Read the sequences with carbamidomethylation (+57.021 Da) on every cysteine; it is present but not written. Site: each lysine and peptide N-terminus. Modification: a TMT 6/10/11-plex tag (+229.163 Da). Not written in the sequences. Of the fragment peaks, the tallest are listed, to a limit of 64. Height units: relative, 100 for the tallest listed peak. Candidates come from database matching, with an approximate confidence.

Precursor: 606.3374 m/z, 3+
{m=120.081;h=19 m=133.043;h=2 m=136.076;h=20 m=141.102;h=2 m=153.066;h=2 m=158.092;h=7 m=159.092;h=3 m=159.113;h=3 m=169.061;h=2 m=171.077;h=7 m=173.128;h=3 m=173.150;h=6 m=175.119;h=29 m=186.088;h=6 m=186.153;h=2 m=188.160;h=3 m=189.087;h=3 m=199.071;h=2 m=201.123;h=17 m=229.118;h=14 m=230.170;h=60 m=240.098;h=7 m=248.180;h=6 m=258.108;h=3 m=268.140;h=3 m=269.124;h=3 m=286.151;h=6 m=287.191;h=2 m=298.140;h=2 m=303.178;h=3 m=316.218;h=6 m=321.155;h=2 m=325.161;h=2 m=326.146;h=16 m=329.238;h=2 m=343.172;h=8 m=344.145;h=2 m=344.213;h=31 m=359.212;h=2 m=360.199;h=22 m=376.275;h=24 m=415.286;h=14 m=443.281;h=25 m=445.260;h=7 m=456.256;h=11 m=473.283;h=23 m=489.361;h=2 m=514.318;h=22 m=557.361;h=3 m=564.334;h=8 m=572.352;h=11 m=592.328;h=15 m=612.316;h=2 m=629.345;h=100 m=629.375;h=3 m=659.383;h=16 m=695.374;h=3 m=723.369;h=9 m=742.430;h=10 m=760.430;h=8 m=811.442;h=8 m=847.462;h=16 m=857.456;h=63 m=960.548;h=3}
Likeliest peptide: NVADIDLSTSVLGQR
Confidence: secure, 99%
Molecular formula: C74[13C]4H134N21[15N]O27 | Monoisotopic mass: 1815.9893 Da | Matched intensity: 73% | Cleavages seen: 14 of 14 | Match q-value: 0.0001 | Protein match: 2-Hydroxyacid oxidase 1 (Hao1, Q9WU19) | Protein positions: 56-70 | Taxon: Mus musculus | Order not shown by the fragments: none
What each peak is: 629.35: b4, 857.46: b6, 230.17: whole tag, 344.21: b1, 175.12: y1, 443.28: b2, 473.28: y4, 514.32: b3, 360.20: y3, 201.12: internal LS, 659.38: y6, 847.46: y8, 415.29: a2, 229.12: internal DI, 456.26: y4-NH3, 572.35: y5, 742.43: b5, 760.43: y7, 343.17: y3-NH3, 158.09: y1-NH3, 171.08: internal ST-H2O, 186.09: internal GQ, 316.22: a1, 286.15: y2-NH3, 303.18: y2, 173.13: internal LS-CO, 960.55: y9, 189.09: internal ST, 612.32: b4-NH3, 344.15: internal DID

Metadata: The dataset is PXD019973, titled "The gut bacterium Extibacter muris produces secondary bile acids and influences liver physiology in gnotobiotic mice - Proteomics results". The analysed material came from Mus musculus. The sample: material: liver. The digest was prepared with trypsin. Mass spectrometer: Q Exactive HF.